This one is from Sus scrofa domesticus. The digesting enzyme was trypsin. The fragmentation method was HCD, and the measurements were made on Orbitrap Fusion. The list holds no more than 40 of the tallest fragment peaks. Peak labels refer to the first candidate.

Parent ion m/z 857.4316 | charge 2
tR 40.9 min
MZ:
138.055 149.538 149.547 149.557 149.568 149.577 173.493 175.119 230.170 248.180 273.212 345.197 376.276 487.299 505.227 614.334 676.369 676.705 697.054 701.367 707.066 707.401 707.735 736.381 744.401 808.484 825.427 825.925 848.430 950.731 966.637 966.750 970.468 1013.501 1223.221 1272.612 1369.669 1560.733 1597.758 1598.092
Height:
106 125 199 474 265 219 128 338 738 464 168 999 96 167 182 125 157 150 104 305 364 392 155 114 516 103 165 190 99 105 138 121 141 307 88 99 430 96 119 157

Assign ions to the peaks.
mz,ion
175.12,y1+
230.17,cleaved tag
345.20,b1+
487.30,y4+
614.33,b4+
701.37,b5+
744.40,y7+
848.43,parent-H2O++
970.47,b8+
1013.50,y10+
1272.61,y13+
1369.67,y14+

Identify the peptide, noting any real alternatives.
1. (+229.16)-DPTASPGDAGEQAIR (prob. 99%)